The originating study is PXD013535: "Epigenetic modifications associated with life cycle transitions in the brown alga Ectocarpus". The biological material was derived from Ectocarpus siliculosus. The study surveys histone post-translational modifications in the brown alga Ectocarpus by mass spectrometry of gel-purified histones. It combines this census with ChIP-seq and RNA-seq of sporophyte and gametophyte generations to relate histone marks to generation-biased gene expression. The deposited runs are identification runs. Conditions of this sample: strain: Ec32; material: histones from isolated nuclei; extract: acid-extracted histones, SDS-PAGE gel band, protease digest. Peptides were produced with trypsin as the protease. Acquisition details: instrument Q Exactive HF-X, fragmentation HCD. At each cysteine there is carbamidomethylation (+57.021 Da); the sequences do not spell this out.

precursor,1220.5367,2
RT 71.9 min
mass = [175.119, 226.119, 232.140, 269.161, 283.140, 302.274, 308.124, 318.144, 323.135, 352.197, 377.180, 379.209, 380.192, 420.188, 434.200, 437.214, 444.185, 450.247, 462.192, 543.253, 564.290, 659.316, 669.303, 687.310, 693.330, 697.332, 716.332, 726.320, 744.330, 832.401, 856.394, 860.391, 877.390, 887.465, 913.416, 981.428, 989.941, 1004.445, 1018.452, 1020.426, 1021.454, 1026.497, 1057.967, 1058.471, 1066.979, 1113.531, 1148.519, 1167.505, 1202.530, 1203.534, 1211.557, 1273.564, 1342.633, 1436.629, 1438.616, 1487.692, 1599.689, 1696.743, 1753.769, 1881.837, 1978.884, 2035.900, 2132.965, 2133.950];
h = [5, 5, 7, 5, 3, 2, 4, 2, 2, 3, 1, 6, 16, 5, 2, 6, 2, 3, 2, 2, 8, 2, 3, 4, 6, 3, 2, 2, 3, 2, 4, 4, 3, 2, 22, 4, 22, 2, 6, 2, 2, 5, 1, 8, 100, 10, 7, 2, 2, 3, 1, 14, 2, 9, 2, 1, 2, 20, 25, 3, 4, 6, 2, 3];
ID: SGYPGPQGPYYCSIGYENAFGR (secure, 99%)
Theoretical neutral mass: 2439.0590 Da
Precursor error: -0.1 ppm
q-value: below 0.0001
Measured neutral mass: 2439.059 Da
Annotated peaks:
175.12,y(1) +R
232.14,y(2) +G
379.21,y(3) +F
450.25,y(4) +A
564.29,y(5) +N
693.33,y(6) +E
856.39,y(7) +Y
913.42,y(8) +G
1026.50,y(9) +I
1113.53,y(10) +S
1273.56,y(11) +C
1436.63,y(12) +Y
1599.69,y(13) +Y
1696.74,y(14) +P
1753.77,y(15) +G
877.39,y(15)^2+
1881.84,y(16) +Q
1978.88,y(17) +P
989.94,y(17)^2+
2035.90,y(18) +G
1018.45,y(18)^2+
2132.97,y(19) +P
1066.98,y(19)^2+
1148.52,y(20)^2+ +Y
308.12,b(3) +SGY
462.19,b(5) +PG
687.31,b(7) +PQ
744.33,b(8) +G
1004.45,b(10) +PY
1167.51,b(11) +Y
981.43,y(17)-NH3^2+
1057.97,y(19)-H2O^2+
1058.47,y(19)-NH3^2+
444.19,b(5)-H2O
669.30,b(7)-H2O
726.32,b(8)-H2O
434.20,a(5)
659.32,a(7)
716.33,a(8)
226.12,internal PQ
283.14,internal GPQ
318.14,internal GYP
380.19,internal PGPQ
437.21,internal PGPQG
543.25,internal PQGPY
2133.95,y(19) iso1